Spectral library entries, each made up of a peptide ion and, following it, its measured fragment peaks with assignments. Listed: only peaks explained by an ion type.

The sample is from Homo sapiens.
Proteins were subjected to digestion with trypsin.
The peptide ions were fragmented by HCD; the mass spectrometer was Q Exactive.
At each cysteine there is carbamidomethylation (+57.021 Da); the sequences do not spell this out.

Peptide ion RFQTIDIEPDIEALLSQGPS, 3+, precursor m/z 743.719
101.071 49 imm. Q
102.055 109 imm. E
120.081 49 imm. F
127.087 97 int GP-CO
155.081 132 int GP
185.092 45 y(2)-H2O
201.087 40 int EA
201.123 91 int LS
203.103 503 y(2)
213.087 230 int PD
215.139 40 int TI
216.098 44 int SQ
229.118 53 int ID
242.113 86 y(3)-H2O
243.133 81 int IE
260.124 301 y(3)
273.120 52 int SQG
314.171 64 int IEA
326.171 113 int PDI
358.159 46 int DIE
370.173 76 y(4)-H2O
371.155 45 y(4)-NH3
386.203 39 int LSQG
388.182 86 y(4)
427.255 33 int IEAL
429.198 44 int DIEA
432.236 39 b(3)
455.213 204 int DIEP
457.204 31 y(5)-H2O
458.188 37 y(5)-NH3
475.215 100 y(5)
526.250 134 int PDIEA
533.284 57 b(4)
588.298 65 y(6)
639.334 117 int PDIEAL
646.366 110 b(5)
664.843 31 b(11)++
729.366 31 b(12)++
729.868 42 b(12)++ isotope
761.393 604 b(6)
764.883 35 b(13)++
874.477 282 b(7)
975.523 141 a(8)
1003.519 999 b(8)
1215.598 266 b(10)
1328.679 30 b(11)
1457.729 33 b(12)
1528.757 60 b(13)
Confidence in the match: firm